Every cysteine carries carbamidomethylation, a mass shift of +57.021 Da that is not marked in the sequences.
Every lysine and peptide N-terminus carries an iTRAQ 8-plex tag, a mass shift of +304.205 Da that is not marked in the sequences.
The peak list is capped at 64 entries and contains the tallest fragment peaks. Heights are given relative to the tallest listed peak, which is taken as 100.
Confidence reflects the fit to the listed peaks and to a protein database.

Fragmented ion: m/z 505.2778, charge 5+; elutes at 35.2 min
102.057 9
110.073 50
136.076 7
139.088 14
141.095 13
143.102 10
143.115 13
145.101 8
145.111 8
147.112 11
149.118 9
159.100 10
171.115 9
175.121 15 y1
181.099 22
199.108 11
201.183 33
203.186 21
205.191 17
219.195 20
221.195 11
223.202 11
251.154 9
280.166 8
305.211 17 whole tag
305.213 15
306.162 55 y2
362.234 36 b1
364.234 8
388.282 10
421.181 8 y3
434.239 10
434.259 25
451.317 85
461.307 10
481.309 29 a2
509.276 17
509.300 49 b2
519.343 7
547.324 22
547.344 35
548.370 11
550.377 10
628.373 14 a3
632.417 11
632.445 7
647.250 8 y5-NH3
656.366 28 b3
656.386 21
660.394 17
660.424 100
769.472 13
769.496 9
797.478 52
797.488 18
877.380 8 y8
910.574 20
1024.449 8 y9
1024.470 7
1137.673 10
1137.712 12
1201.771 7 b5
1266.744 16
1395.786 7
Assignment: GFFIKPTVFGGVQDDMR, probability 0.99
Formula: C102[13C]14H180N28[15N]2O30S
Theoretical neutral mass: 2521.3613 Da
Source protein: Aldehyde dehydrogenase domain-containing protein (ALDH1B1, A0ABI7WQ65)
Organism: Felis catus
Neutral mass: 2521.353 Da

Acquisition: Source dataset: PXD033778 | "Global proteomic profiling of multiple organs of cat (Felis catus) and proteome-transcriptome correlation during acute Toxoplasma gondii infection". The origin of the sample is Felis catus. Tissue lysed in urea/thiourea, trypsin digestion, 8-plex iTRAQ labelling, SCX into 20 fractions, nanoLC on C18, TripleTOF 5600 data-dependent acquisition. Sample conditions: time: 7 days post-infection. Proteolytic enzyme: trypsin. Acquired on TripleTOF 5600.